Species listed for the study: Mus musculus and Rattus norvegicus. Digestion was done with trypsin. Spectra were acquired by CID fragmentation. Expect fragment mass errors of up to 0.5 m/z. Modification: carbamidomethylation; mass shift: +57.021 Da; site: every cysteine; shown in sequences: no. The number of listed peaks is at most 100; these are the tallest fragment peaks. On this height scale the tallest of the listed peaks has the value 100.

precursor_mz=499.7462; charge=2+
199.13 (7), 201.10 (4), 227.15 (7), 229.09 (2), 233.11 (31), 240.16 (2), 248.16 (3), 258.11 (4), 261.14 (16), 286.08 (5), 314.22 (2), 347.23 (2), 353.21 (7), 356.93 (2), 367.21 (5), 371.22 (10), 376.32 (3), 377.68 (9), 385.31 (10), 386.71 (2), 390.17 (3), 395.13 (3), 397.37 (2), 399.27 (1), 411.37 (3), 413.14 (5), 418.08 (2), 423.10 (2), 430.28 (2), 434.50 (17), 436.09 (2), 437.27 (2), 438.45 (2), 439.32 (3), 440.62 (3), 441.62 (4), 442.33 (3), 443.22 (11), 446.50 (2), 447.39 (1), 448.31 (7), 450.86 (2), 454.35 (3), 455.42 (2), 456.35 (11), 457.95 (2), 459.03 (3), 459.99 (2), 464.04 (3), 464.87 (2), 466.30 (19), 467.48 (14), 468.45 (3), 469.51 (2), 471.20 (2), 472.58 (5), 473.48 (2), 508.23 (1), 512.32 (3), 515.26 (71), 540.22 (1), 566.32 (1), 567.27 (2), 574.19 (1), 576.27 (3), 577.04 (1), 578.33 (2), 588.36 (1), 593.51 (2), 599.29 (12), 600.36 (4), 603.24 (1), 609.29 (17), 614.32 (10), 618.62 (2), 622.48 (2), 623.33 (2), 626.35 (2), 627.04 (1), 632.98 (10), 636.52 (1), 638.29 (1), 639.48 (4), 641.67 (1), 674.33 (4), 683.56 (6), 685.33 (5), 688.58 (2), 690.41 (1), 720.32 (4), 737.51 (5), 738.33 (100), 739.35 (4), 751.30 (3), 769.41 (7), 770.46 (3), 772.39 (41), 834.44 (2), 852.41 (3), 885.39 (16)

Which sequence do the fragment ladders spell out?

The precursor's neutral mass is 997.478 Da, given m/z 499.7462 and charge 2+.

y series, read from the C-terminus, beginning at water plus a proton (19.018):
y2 248.16: +229.14 = a gap that may be D + N, or K/Q + T (this step gives no order)
y3 347.23: +99.07 = V
y5 609.29: +262.06 = a gap that may be D + F, or D + M(+15.99), or M + M, or V + Y (this step gives no order)
y6 738.33: +129.04 = E
y7 885.39: +147.06 = F
Between the last y ion and the whole peptide (MH+): 113.10 = L/I

Reading the b ions from the N-terminus, with a proton (1.007) as the start:
b2 261.14: +260.13 = a gap that may be E + M, or F + L/I, or L/I + M(+15.99), or P + Y (this step gives no order)
b3 390.17: +129.03 = E
b? 751.30: +361.13 = a gap of unknown composition
b? 852.41: +101.11 = T
From the final b ion to the full peptide (MH+, water subtracted): 128.06 = K/Q

Together the steps give LFE[gap 262.06]VT(K/Q), with each open stretch written as its mass. I and L are not distinguished.

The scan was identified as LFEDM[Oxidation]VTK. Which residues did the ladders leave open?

262.06: DM[Oxidation], 262.062 by calculation
Peptide mass: 997.479 Da (calculated).

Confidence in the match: confident, 98%
Peak identities: 233.11 a2+, 248.16 y2+, 261.14 b2+, 347.23 y3+, 390.17 b3+, 443.22 y7++, 609.29 y5+, 720.32 y6-H2O+, 738.33 y6+, 739.35 y6+ 13C, 751.30 b6+, 852.41 b7+, 885.39 y7+